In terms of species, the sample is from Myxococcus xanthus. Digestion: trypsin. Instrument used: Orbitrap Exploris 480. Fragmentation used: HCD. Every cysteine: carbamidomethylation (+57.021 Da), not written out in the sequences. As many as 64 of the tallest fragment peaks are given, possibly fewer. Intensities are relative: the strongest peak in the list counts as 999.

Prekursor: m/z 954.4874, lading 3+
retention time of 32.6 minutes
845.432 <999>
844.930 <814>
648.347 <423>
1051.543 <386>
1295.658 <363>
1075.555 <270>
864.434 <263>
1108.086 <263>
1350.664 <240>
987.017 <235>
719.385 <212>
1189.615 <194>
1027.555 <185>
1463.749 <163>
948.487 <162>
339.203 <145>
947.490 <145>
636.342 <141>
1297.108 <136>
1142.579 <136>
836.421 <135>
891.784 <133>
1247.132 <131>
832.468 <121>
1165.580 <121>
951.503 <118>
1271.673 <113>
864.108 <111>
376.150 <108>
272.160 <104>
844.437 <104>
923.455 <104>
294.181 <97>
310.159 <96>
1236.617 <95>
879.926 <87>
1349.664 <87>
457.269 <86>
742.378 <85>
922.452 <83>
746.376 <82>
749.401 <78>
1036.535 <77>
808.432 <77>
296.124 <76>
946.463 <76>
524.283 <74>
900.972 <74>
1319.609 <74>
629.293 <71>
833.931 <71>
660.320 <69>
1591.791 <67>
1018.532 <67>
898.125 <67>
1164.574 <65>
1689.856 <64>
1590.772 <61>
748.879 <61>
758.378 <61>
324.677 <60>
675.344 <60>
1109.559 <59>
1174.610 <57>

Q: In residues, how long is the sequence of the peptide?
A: The peptide is 27 residues long.

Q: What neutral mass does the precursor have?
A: Multiplying (m/z − 1.00728) by 3 gives a neutral mass of 2860.440 Da.

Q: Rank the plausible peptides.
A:
1. LGTPDYLEATRPEFPVGADLAPTGFAR (near certain)

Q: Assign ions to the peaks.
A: 272.160 b3 | 324.677 y6++ | 376.150 internal-PDY | 629.293 b6-H2O | 636.342 y13++ | 648.347 y6 | 719.385 y7 | 742.378 b7-H2O | 832.468 y8 | 844.437 b15++ | 864.108 y24+++ | 900.972 y17++ | 922.452 b17++ | 947.490 y9 | 948.487 prec-H2O+++ | 951.503 y18++ | 987.017 y19++ | 1018.532 y10 | 1051.543 y20++ | 1075.555 y11 | 1108.086 y21++ | 1174.610 y12 | 1189.615 y22++ | 1247.132 y23++ | 1271.673 y13 | 1295.658 y24++ | 1590.772 b14